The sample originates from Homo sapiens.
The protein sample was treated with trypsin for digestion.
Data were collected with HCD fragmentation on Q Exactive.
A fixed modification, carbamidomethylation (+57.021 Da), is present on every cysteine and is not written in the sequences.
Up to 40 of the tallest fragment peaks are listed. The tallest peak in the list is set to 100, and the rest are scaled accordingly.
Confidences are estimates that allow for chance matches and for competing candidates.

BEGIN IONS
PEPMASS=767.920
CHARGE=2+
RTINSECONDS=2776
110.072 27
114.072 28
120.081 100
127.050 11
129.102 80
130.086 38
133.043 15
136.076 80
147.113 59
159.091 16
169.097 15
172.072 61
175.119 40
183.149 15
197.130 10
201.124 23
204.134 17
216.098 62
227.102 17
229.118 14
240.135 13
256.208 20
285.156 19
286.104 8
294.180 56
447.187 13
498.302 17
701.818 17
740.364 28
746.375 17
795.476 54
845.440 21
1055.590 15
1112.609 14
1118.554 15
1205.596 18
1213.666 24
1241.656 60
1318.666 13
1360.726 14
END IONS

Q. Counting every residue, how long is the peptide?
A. 13 residues long.

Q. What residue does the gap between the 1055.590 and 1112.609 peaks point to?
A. Taking the difference yields 57.019, in agreement with glycine (G), residue mass 57.021.

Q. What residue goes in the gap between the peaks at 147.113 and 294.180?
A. The gap comes to 147.067. The residue that fits is phenylalanine (F), residue mass 147.068.

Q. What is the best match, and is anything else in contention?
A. DILRPTVPYGEFK
Match probability: 99%

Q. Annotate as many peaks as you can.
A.
120.081: imm(F)
129.102: y1-H2O
130.086: y1-NH3
136.076: imm(Y)
147.113: y1
197.130: internal VP
201.124: a2
229.118: b2
294.180: y2
447.187: internal PYGE
498.302: b4
740.364: y6
795.476: b7
1055.590: b9
1112.609: b10
1213.666: a11
1241.656: b11

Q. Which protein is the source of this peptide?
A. Mitogen-activated protein kinase 7 (MAPK7, Q13164), residues 119 to 131.

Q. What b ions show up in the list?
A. b2, b4, b7, b9, b10 and b11.

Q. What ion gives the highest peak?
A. Assignment for m/z 120.081: imm(F), i.e. the immonium ion of phenylalanine.